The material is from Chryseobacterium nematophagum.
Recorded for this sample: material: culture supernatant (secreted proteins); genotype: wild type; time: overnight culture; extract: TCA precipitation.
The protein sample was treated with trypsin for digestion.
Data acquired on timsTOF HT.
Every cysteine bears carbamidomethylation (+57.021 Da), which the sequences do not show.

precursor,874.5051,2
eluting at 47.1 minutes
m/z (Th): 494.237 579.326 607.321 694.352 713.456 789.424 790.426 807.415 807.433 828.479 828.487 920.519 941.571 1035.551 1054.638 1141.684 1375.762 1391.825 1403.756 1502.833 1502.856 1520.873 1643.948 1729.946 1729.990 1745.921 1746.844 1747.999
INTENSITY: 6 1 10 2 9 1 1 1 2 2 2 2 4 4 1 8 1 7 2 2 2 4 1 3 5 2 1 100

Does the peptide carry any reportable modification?
Yes (deamidation on Q3).

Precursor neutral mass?
1746.996 Da, the result of (m/z minus 1.00728) times 2.

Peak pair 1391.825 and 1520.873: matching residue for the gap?
gap=129.048; residue=glutamine (Q) with deamidation; residue mass=129.043

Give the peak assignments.
494.237 b_4; 579.326 a_5; 607.321 b_5; 694.352 b_6; 713.456 y_7; 789.424 b_7-H2O; 790.426 b_7-H2O M+1; 807.433 b_7; 828.479 y_8; 920.519 b_8; 941.571 y_9; 1035.551 b_9; 1054.638 y_10; 1141.684 y_11; 1375.762 a_13; 1391.825 y_13; 1403.756 b_13; 1502.833 b_14; 1502.856 y_14-H2O; 1520.873 y_14; 1747.999 precursor

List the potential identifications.
NIQ(deam)HISIIDPTGIVVK
Match confidence: 0.85
Alternatives: N(deam)IQHISIIDPTGIVVK (0.10)
The fragments leave the site open.